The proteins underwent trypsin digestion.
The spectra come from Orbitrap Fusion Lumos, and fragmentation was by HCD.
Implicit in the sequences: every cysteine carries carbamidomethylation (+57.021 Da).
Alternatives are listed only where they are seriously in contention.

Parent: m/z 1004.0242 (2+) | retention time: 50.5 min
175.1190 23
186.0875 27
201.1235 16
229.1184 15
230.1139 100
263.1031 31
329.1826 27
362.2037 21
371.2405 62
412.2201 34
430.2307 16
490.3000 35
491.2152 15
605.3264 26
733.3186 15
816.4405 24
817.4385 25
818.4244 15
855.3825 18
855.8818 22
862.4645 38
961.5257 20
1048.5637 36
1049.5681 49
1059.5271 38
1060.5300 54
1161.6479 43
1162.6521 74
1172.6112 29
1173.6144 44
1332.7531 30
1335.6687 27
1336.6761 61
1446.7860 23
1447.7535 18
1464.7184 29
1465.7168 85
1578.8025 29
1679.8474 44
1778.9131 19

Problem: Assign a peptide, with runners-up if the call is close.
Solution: {"FDIDANGILSVSAVDKGTGK": "99%"}

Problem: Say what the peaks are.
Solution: 263.1031 (b2), 362.2037 (y4), 490.3000 (y5), 491.2152 (b4), 605.3264 (y6), 733.3186 (b7), 816.4405 (y17(2+)), 862.4645 (y9), 961.5257 (y10), 1048.5637 (y11), 1161.6479 (y12)

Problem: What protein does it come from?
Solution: Heat shock 70 kDa protein 6, chloroplastic (HSP70-6, Q9STW6), residues 547 to 566 (not unique: other genes encoding it, 1).

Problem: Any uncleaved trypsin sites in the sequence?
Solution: It contains 1, located after K16.